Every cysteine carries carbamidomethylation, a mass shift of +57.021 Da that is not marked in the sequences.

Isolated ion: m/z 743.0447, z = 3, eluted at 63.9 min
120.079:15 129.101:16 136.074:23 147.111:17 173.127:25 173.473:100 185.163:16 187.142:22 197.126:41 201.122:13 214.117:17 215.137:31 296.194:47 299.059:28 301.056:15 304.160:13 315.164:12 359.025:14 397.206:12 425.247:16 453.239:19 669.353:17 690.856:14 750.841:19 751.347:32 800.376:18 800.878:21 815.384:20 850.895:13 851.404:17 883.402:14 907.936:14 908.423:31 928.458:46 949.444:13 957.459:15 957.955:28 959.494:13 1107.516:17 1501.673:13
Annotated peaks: [(120.079, "Imm-F"), (129.101, "y(1)-H2O"), (136.074, "Imm-Y"), (147.111, "y(1)"), (173.127, "int TV-CO"), (187.142, "a(2)"), (197.126, "b(2)-H2O"), (201.122, "int TV"), (214.117, "int VN"), (215.137, "b(2)"), (296.194, "b(3)-H2O"), (304.160, "int VGF"), (315.164, "int VNT"), (397.206, "y(3)"), (750.841, "y(13)++"), (751.347, "y(6)-H2O"), (800.376, "y(14)++"), (800.878, "y(14)++ 13C"), (850.895, "y(15)++"), (851.404, "y(15)++ 13C"), (883.402, "y(7)"), (907.936, "y(16)++"), (957.459, "y(17)++"), (957.955, "y(17)++ 13C"), (959.494, "b(18)++"), (1107.516, "y(9)-NH3")]
Best match: LTVVNTVGFGDQINKEDSYK, confident
Modifications: none | Chemical formula: C98H155N25O34 | Error: -2.0 ppm | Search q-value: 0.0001 | Organism: Labeo rohita | Precursor neutral mass: 2226.112 Da | Order taken from the database: L1-T2, G8-I13, N14-D17

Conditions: Material from Labeo rohita was analysed. Sample conditions: material: intestine tissue; treatment: vehicle (PBS injection); time: 48 hours post infection. Protein digestion was performed with trypsin. The instrument was Orbitrap Fusion, and the fragmentation method was HCD.